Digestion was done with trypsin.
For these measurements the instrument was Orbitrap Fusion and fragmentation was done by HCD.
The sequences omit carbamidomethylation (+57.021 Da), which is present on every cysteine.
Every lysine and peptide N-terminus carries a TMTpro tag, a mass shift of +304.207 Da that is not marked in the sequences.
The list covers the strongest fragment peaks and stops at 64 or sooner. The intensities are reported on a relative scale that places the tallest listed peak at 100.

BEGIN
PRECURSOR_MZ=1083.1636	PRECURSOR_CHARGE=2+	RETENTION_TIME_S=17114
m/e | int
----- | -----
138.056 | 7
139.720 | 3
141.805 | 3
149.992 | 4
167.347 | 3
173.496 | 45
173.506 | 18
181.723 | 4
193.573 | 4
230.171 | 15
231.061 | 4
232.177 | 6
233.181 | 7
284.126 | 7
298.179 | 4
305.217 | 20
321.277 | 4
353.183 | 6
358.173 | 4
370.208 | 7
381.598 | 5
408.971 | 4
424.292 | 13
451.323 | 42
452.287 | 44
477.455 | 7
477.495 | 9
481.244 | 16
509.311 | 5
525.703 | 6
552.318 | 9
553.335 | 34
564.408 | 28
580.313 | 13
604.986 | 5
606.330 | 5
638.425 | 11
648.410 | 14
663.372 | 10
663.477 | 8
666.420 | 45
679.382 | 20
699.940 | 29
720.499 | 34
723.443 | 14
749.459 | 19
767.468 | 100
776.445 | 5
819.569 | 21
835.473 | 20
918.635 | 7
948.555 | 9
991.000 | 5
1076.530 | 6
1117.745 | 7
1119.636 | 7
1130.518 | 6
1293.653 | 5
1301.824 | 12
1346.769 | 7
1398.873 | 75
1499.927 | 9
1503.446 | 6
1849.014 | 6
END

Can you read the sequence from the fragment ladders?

The precursor has m/z 1083.1636 and charge 2+, which gives a neutral mass of 2164.313 Da.

In the y series, reading runs from the C-terminus and begins at water plus a proton (19.018):
y1 451.323: +432.305 = K(+304.21)
y2 564.408: +113.085 = L/I
y3 663.477: +99.069 = V
y4 720.499: +57.022 = G
y5 819.569: +99.070 = V
y6 918.635: +99.066 = V
y8 1117.745: +199.110 = a gap that may be A + Q (this step gives no order)
y10 1301.824: +184.079 = a gap that may be P + S (this step gives no order)
y11 1398.873: +97.049 = P
y12 1499.927: +101.054 = T
Whole peptide (MH+) minus the last y ion: 665.39 = residues left unassigned

Beginning at a proton (1.007), read the b ions from the N-terminus:
b1 452.287: +451.280 = F with the terminal +304.21
b2 553.335: +101.048 = T
b3 666.420: +113.085 = L/I
b4 767.468: +101.048 = T
b 1119.636: +352.168 = residues left unassigned
b 1346.769: +227.133 = a gap that may be A + R, or L/I + N, or Q + V (this step gives no order)

The complement of y 1117.745 lies 71.05 from b 1119.636: A
The complement of y 918.635 lies 128.06 from b 1119.636: Q

So far the sequence reads FTLTP[gap 184.079]AQVVGVLK, with masses in place of the unread parts. L stands for leucine or isoleucine, which have the same mass.

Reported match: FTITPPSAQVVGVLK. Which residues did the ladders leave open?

184.079 Da is PS, whose residues add up to 184.085.
Peptide mass: 2164.312 Da (calculated).

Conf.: 0.99
Interpreted peaks:
tag ion 305.217
internal PPSA 353.183
a1 424.292
y1 451.323
b1 452.287
internal PPSAQ 481.244
b2 553.335
y2 564.408
internal PPSAQV 580.313
a3 638.425
b3-18 648.410
y3 663.477
b3 666.420
y11^2+ 699.940
y4 720.499
b4-18 749.459
b4 767.468
y5 819.569
y6 918.635
y8 1117.745
b8 1119.636
y10 1301.824
b10 1346.769
y11 1398.873
y12 1499.927